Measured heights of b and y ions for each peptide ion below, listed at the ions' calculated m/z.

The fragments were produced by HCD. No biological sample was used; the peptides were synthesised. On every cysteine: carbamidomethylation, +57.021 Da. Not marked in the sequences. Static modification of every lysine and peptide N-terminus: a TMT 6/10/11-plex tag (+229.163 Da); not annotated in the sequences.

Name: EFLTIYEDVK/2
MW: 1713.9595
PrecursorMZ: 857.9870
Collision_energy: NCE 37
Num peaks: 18
359.213 679 b(1)
376.276 589 y(1)
475.344 999 y(2)
506.281 669 b(2)
590.371 270 y(3)
619.365 519 b(3)
719.414 240 y(4)
720.413 719 b(4)
833.497 350 b(5)
882.477 470 y(5)
995.561 210 y(6)
996.560 250 b(6)
1096.609 260 y(7)
1125.603 140 b(7)
1209.693 130 y(8)
1240.630 400 b(8)
1339.698 80 b(9)
1356.761 140 y(9)

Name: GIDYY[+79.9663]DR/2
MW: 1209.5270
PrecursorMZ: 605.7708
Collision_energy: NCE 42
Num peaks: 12
175.119 959 y(1)
287.192 280 b(1)
290.146 80 y(2)
400.276 170 b(2)
515.303 999 b(3)
533.176 40 y(3)
678.366 330 b(4)
696.239 559 y(4)
811.266 100 y(5)
921.396 50 b(5)
924.350 30 y(6)
1036.423 150 b(6)

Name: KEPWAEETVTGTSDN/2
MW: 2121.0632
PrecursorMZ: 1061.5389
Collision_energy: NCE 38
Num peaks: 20
133.061 120 y(1)
248.088 110 y(2)
335.120 70 y(3)
436.167 40 y(4)
587.428 350 b(1)
594.237 60 y(6)
664.866 999 b(7)++
715.390 829 b(8)++
716.471 490 b(2)
764.924 160 b(9)++
813.523 60 b(3)
815.448 110 b(10)++
843.959 60 b(11)++
894.483 30 b(12)++
999.603 120 b(4)
1070.640 140 b(5)
1199.682 130 b(6)
1328.725 110 b(7)
1429.773 70 b(8)
1528.841 30 b(9)

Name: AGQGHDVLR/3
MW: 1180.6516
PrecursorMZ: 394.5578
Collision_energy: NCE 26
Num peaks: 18
175.119 300 y(1)
288.203 80 y(2)
301.207 20 b(1)
320.182 440 y(5)++
340.688 240 b(5)++
348.693 140 y(6)++
358.229 130 b(2)
387.271 360 y(3)
398.201 529 b(6)++
441.233 60 y(8)++
447.735 120 b(7)++
486.287 250 b(3)
502.298 999 y(4)
504.277 50 b(8)++
543.309 669 b(4)
639.357 110 y(5)
696.379 90 y(6)
881.459 30 y(8)

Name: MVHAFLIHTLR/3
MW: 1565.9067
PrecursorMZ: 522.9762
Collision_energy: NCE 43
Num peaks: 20
175.119 220 y(1)
263.658 80 y(4)++
288.203 50 y(2)
299.173 999 b(3)++
320.200 10 y(5)++
334.691 370 b(4)++
361.211 420 b(1)
389.251 150 y(3)
408.225 80 b(5)++
460.279 989 b(2)
464.767 10 b(6)++
526.310 240 y(4)
597.338 220 b(3)
639.394 190 y(5)
668.375 140 b(4)
752.478 120 y(6)
815.444 60 b(5)
899.546 100 y(7)
928.528 10 b(6)
970.583 40 y(8)

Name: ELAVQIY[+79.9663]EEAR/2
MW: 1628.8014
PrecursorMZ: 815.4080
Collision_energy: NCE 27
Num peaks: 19
175.119 509 y(1)
246.156 999 y(2)
359.213 669 b(1)
375.199 220 y(3)
472.297 689 b(2)
543.334 699 b(3)
642.402 619 b(4)
747.271 220 y(5)
770.461 370 b(5)
860.355 230 y(6)
883.545 280 b(6)
988.414 180 y(7)
1087.482 270 y(8)
1126.575 120 b(7)
1158.519 340 y(9)
1255.617 170 b(8)
1271.603 310 y(10)
1384.660 420 b(9)
1455.697 170 b(10)

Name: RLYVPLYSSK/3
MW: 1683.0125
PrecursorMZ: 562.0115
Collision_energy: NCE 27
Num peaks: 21
232.158 20 y(2)++
275.674 50 y(3)++
331.713 70 b(3)++
357.205 110 y(4)++
376.276 120 y(1)
381.247 230 b(4)++
429.774 280 b(5)++
462.274 330 y(6)++
463.308 350 y(2)
486.316 869 b(6)++
550.340 899 y(3)
567.847 999 b(7)++
611.363 260 b(8)++
654.879 40 b(9)++
662.419 20 b(3)
713.403 529 y(4)
761.487 210 b(4)
826.487 80 y(5)
923.540 120 y(6)
971.624 160 b(6)
1134.687 20 b(7)

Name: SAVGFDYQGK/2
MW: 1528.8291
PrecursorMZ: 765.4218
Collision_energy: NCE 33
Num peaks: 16
317.202 400 b(1)
376.276 999 y(1)
388.239 589 b(2)
433.297 500 y(2)
487.308 470 b(3)
544.329 280 b(4)
561.356 190 y(3)
691.398 170 b(5)
724.419 909 y(4)
806.425 989 b(6)
839.446 320 y(5)
986.514 200 y(6)
1043.536 629 y(7)
1097.547 190 b(8)
1142.604 260 y(8)
1213.641 220 y(9)